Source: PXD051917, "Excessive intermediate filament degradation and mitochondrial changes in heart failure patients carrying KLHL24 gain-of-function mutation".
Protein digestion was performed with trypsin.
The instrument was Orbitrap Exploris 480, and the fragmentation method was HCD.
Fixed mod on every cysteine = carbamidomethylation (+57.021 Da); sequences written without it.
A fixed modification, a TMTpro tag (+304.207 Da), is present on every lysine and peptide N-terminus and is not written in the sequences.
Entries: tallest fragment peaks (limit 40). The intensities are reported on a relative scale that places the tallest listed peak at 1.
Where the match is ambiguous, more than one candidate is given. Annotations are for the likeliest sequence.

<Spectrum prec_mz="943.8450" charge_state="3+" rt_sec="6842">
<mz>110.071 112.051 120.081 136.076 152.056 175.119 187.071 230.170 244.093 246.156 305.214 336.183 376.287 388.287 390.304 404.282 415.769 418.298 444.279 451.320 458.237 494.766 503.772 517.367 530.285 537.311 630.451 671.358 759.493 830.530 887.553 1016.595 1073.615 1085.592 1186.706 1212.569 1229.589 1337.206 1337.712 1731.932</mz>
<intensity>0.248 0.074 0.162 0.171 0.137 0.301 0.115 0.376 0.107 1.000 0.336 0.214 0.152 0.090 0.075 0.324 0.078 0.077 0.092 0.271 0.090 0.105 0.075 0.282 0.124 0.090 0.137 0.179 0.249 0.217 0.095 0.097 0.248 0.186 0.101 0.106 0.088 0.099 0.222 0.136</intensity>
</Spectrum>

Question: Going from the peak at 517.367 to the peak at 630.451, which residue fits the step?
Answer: The residue matching the gap of 113.084 is leucine or isoleucine (L/I), residue mass 113.084.

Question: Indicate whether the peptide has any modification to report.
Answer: Nope.

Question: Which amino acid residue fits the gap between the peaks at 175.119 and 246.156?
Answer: Gap: 71.037 | Match: alanine (A) | Residue mass: 71.037

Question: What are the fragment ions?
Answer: 175.12 is y1+, 246.16 is y2+, 458.24 is y4+, 671.36 is y6+, 336.18 is y6++, 1229.59 is y12+, 404.28 is b1+, 517.37 is b2+, 630.45 is b3+, 759.49 is b4+, 830.53 is b5+, 887.55 is b6+, 1016.60 is b7+, 1073.62 is b8+, 1186.71 is b9+, 1212.57 is y12-NH3+, 376.29 is a1+, 187.07 is int GE, 244.09 is int GEG, 305.21 is whole tag

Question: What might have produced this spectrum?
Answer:
- VLLEAGEGLVTITPTTGSDGRPDAR	0.99

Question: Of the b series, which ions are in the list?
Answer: b1, b2, b3, b4, b5, b6, b7, b8 and b9.

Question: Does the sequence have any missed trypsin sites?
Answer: None were missed.

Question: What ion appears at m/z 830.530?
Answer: For m/z 830.530, the assignment is b5+: the first 5 residues (VLLEA), charge 1+.

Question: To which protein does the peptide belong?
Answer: Dipeptidyl peptidase 3 (DPP3, Q9NY33), residues 578 to 602.